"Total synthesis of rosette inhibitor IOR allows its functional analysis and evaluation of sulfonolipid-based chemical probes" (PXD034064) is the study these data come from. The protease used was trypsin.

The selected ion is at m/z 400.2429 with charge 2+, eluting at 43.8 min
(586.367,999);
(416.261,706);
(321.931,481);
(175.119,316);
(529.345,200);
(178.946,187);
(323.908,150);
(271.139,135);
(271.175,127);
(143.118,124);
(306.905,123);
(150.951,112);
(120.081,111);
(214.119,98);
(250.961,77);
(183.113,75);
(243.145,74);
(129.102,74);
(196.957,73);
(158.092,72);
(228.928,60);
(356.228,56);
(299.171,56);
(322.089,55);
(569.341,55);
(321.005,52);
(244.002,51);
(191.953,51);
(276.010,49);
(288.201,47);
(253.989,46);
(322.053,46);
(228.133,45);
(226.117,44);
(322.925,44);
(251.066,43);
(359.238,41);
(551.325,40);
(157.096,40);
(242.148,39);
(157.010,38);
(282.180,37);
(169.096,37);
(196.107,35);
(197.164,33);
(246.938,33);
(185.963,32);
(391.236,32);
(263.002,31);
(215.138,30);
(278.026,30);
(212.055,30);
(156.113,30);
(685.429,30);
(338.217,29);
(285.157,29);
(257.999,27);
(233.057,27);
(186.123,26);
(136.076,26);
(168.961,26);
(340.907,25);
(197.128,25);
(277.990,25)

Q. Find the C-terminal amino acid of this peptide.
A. Arginine (R)

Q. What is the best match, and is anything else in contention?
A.
1. GGVGIGALR [high, 99%]

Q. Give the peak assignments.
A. 586.367 -> y6, 416.261 -> y4, 175.119 -> y1, 529.345 -> y5, 271.139 -> b4, 271.175 -> y2-NH3, 214.119 -> b3, 243.145 -> a4, 129.102 -> GV-CO internal, 158.092 -> y1-NH3, 299.171 -> GIGA internal, 569.341 -> y6-NH3, 288.201 -> y2, 228.133 -> GIG internal, 359.238 -> y3, 157.096 -> GV internal, 242.148 -> IGA internal, 196.107 -> b3-H2O, 391.236 -> precursor-H2O^2, 685.429 -> y7, 186.123 -> a3